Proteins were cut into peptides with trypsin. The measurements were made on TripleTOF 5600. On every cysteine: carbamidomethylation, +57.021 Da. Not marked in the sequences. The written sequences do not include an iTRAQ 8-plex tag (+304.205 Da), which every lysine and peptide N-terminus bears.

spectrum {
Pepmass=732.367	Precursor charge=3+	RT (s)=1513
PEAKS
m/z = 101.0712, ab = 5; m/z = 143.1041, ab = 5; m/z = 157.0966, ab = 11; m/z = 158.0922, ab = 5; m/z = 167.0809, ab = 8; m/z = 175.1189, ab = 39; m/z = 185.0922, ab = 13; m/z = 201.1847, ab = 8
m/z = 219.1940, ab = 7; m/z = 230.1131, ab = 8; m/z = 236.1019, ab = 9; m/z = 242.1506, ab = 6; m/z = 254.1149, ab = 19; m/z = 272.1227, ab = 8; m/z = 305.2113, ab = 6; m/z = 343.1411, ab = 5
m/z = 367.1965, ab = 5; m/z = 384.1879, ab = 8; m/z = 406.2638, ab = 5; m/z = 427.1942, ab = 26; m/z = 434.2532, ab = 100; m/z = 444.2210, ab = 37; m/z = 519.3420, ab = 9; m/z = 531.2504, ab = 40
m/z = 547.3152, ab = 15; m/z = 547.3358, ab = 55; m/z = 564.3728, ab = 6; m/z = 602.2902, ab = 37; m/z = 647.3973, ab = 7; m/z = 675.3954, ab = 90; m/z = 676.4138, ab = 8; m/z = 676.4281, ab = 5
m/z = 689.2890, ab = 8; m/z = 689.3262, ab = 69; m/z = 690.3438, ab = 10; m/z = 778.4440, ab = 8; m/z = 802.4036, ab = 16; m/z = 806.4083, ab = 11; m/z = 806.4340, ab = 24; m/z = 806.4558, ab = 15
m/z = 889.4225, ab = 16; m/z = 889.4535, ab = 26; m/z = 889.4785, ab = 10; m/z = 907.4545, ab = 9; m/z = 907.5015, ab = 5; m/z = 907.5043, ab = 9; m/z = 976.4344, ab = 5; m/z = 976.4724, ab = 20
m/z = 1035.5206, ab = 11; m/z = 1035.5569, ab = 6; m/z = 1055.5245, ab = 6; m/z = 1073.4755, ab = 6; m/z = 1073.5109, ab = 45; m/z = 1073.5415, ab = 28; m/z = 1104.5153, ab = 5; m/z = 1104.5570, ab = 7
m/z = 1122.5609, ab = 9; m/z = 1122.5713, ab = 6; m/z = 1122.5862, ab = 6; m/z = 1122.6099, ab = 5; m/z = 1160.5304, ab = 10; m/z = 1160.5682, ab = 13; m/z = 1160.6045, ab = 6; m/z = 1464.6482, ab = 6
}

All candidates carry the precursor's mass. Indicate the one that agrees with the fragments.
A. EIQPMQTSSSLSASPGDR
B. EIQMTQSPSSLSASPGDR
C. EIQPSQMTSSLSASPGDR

EIQMTQSPSSLSASPGDR, option B.

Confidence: 0.99
Peak annotations: 101.0712 (Q immonium) | 157.0966 (int SP-CO) | 158.0922 (y1-NH3) | 167.0809 (int SP-H2O) | 175.1189 (y1) | 185.0922 (int SP) | 230.1131 (int TQ) | 242.1506 (int IQ) | 254.1149 (int SPS-H2O) | 272.1227 (int SPS) | 305.2113 (intact tag) | 406.2638 (a1) | 427.1942 (y4-NH3) | 434.2532 (b1) | 444.2210 (y4) | 519.3420 (a2) | 531.2504 (y5) | 547.3358 (b2) | 602.2902 (y6) | 647.3973 (a3) | 675.3954 (b3) | 689.3262 (y7) | 778.4440 (a4) | 802.4036 (y8) | 806.4340 (b4) | 889.4225 (y9) | 889.4785 (b5-H2O) | 907.5015 (b5) | 976.4724 (y10) | 1035.5569 (b6) | 1055.5245 (y11-H2O) | 1073.5109 (y11) | 1104.5570 (b7-H2O) | 1122.5713 (b7) | 1160.5682 (y12)